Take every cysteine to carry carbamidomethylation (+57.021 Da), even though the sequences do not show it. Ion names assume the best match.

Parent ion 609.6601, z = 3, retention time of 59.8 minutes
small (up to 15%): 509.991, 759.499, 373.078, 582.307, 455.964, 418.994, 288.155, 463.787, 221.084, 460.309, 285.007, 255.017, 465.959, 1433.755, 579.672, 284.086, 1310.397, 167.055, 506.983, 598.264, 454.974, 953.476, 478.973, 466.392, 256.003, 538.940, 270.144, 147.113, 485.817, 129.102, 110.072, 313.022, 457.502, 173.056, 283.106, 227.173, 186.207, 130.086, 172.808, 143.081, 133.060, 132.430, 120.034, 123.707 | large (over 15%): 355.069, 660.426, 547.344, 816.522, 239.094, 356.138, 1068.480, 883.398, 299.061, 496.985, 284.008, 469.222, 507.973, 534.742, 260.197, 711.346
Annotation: 147.113 is y(1) +K, 260.197 is y(2) +L, 460.309 is y(4) +SL, 547.344 is y(5) +S, 660.426 is y(6) +I, 759.499 is y(7) +V, 816.522 is y(8) +G, 356.138 is b(3) +SMH, 469.222 is b(4) +I, 582.307 is b(5) +L, 711.346 is b(6) +E, 883.398 is b(8) +GD, 1068.480 is b(10) +QG, 534.742 is b(10)^2, 129.102 is y(1)-18, 130.086 is y(1)-17, 463.787 is y(9)-18^2, 173.056 is int GD, 227.173 is int IL, 270.144 is int ISS-18, 288.155 is int ISS, 110.072 is imm(H)
Peptide: SMHILEGDQGVISSLLK (0.99)
PTMs: none
Chemical formula: C79H135N21O26S
Calculated monoisotopic mass: 1825.9608 Da
Bond coverage: 12 of 16
Precursor neutral mass: 1825.958 Da
Residues whose order the peaks leave open: S1-H3, G7-D8, S14-L15

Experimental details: The sample derives from Homo sapiens. How were the ions fragmented? By HCD.